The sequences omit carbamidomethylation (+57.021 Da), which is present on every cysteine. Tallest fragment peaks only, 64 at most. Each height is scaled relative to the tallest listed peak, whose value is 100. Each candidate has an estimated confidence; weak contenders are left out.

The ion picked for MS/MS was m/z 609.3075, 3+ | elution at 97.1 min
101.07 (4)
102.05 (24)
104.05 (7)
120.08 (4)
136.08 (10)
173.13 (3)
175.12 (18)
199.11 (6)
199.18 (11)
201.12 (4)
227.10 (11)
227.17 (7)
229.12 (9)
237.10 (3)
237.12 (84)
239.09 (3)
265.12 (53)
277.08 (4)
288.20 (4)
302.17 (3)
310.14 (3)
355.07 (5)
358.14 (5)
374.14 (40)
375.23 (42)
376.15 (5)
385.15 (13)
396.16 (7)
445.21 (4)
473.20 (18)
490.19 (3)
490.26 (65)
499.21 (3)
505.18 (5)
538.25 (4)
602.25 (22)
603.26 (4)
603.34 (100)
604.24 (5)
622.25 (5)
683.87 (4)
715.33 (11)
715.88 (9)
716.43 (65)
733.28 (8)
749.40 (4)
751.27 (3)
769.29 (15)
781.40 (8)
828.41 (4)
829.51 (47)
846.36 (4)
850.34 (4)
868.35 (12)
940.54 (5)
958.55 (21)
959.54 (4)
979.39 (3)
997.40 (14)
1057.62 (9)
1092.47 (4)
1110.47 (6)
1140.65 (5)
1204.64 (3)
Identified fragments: 102.05 immonium E; 104.05 immonium M; 136.08 immonium Y; 173.13 internal SI-CO; 175.12 y1; 199.11 internal PE-CO; 199.18 internal LL-CO; 201.12 internal SI; 227.10 internal PE; 227.17 internal LL; 229.12 internal VE; 237.12 a2; 265.12 b2; 277.08 internal EM[+15.9949]; 288.20 y2; 302.17 y5^2; 358.14 internal MPE; 374.14 internal PEM[+15.9949]; 375.23 y3; 376.15 internal EM[+15.9949]V; 396.16 b3; 473.20 internal PEM[+15.9949]V; 490.26 y4; 505.18 internal MPEM[+15.9949]; 602.25 internal PEM[+15.9949]VE; 603.34 y5; 604.24 b5-H2O; 622.25 b5; 715.33 internal PEM[+15.9949]VEL; 715.88 y12^2; 716.43 y6; 749.40 y13-CH4SO^2; 751.27 b6-H2O; 769.29 b6; 781.40 y13^2; 829.51 y7; 850.34 b7-H2O; 868.35 b7; 940.54 y8-H2O; 958.55 y8; 979.39 b8-H2O; 997.40 b8; 1057.62 y9; 1092.47 b9-H2O; 1110.47 b9; 1140.65 y10-CH4SO; 1204.64 y10
Top candidate: TYMPEM[+15.9949]VELLIDSIR, almost certain, 99%
Mods: oxidation on M6 | Monoisotopic mass: 1824.9002 Da | Precursor mass error: +0.3 ppm | Backbone bonds with an ion: 12 of 14 | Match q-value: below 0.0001 | Protein: Alpha-MPP (AXG93_2931s1140, A0A176VX73) | Position in protein: 174-188 | Species: Marchantia polymorpha | Neutral mass: 1824.901 Da

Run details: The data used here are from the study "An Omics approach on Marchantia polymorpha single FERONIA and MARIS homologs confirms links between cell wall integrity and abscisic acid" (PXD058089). Material from Marchantia polymorpha was analysed. Sample details: run type: fraction series; material: thallus with rhizoids; pooled conditions: Tak-1, Tak-2, Mpfer-1, Mpmri-1; extract: strong cation exchange fractionation; fraction: SCX fraction 8. The protease here was trypsin. MS2 spectra: HCD, acquired on Q Exactive Plus.